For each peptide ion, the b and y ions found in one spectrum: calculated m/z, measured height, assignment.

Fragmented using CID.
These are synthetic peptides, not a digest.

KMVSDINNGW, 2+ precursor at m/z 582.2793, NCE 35
205.097 571 y1
260.143 71 b2
262.119 285 y2
359.211 785 b3
376.162 214 y3
446.243 357 b4
451.724 143 b8^2+
480.234 642 b9^2+
490.204 642 y4
561.270 928 b5
603.289 214 y5
674.354 928 b6
718.315 714 y6
788.397 785 b7
805.348 571 y7
902.440 357 b8
904.416 285 y8
959.461 999 b9

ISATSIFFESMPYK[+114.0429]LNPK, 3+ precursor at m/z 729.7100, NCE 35
244.166 20 y2
357.219 10 y5^2+
358.208 40 y3
373.208 30 b4
460.240 20 b5
471.293 30 y4
487.277 260 y7^2+
552.797 40 y8^2+
573.324 30 b6
596.313 40 y9^2+
660.834 30 y10^2+
713.430 40 y5
720.393 70 b7
807.903 160 y12^2+
858.919 20 b14^2+
864.445 180 y13^2+
867.461 10 b8
876.494 20 y6
907.961 160 y14^2+
915.461 30 b15^2+
958.485 320 y15^2+
972.482 60 b16^2+
973.547 360 y7
994.003 999 y16^2+
996.504 30 b9
1021.009 20 b17^2+
1037.519 559 y17^2+
1083.536 20 b10
1104.587 20 y8
1191.619 20 y9
1214.576 10 b11

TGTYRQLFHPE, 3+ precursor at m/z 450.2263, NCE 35
159.076 50 b2
245.113 200 y2
260.124 30 b3
290.148 10 b5^2+
354.177 10 b6^2+
382.172 10 y3
385.695 70 y6^2+
410.719 110 b7^2+
423.187 30 b4
463.746 70 y7^2+
529.241 150 y4
545.277 270 y8^2+
552.783 160 b9^2+
579.289 10 b5
595.801 999 y9^2+
601.309 160 b10^2+
624.312 440 y10^2+
642.325 30 y5
770.383 20 y6

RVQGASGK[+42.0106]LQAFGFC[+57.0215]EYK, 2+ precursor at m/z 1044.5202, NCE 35
310.176 110 y2
384.235 70 b3
439.219 50 y3
441.257 40 b4
470.272 30 b9^2+
512.294 110 b5
534.301 30 b10^2+
569.820 30 b11^2+
599.249 420 y4
631.797 20 y10^2+
643.354 40 b12^2+
656.347 50 b7
671.865 40 b13^2+
716.850 20 y11^2+
745.361 30 y12^2+
746.318 190 y5
788.877 10 y13^2+
803.339 799 y6
824.395 40 y14^2+
825.414 40 b15^2+
826.453 440 b8
889.936 70 b16^2+
916.935 50 y16^2+
939.537 559 b9
950.408 549 y7
966.470 30 y17^2+
971.467 120 b17^2+
1021.445 549 y8
1067.596 649 b10
1138.633 759 b11
1149.503 190 y9
1262.587 230 y10
1285.701 999 b12
1342.723 300 b13
1432.693 30 y11
1489.714 500 y12
1576.746 90 y13
1647.784 20 y14
1649.822 130 b15
1704.805 30 y15
1778.864 300 b16
1832.864 20 y16
1931.932 10 y17
1941.928 50 b17

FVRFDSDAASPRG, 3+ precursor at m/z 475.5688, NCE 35
208.616 50 y4^2+
244.135 50 y5^2+
247.144 40 b2
279.653 50 y6^2+
329.193 400 y3
333.174 10 b5^2+
337.167 40 y7^2+
376.690 60 b6^2+
380.683 20 y8^2+
403.245 50 b3
416.225 999 y4
434.203 529 b7^2+
438.196 20 y9^2+
469.722 180 b8^2+
487.262 849 y5
505.241 599 b9^2+
548.757 210 b10^2+
550.314 20 b4
558.299 160 y6
589.781 160 y11^2+
639.315 20 y12^2+
665.341 80 b5
673.326 30 y7
752.373 80 b6
867.400 150 b7
938.437 100 b8
1009.474 20 b9

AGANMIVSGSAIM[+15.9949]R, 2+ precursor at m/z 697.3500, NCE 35
314.146 30 b4
322.154 40 y2
369.184 30 y7^2+
435.238 80 y3
445.186 120 b5
475.260 20 y9^2+
506.276 180 y4
540.781 280 y10^2+
558.270 260 b6
593.308 170 y5
597.802 70 y11^2+
633.321 40 y12^2+
650.329 470 y6
657.339 310 b7
661.831 30 y13^2+
737.361 859 y7
744.371 190 b8
801.392 90 b9
836.429 999 y8
888.424 60 b10
949.514 370 y9
959.461 60 b11
1072.546 50 b12
1080.554 70 y10
1219.581 50 b13

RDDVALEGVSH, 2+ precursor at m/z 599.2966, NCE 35
243.109 437 y2
272.135 52 b2
335.680 31 b6^2+
342.177 52 y3
387.162 250 b3
399.199 375 y4
400.201 135 b7^2+
428.712 114 b8^2+
463.733 42 y9^2+
478.246 21 b9^2+
486.231 135 b4
521.246 114 y10^2+
521.762 177 b10^2+
528.241 187 y5
557.268 187 b5
641.325 104 y6
670.352 291 b6
712.362 83 y7
799.394 572 b7
811.431 166 y8
856.416 239 b8
926.458 52 y9
955.484 999 b9
1041.485 21 y10
1042.516 864 b10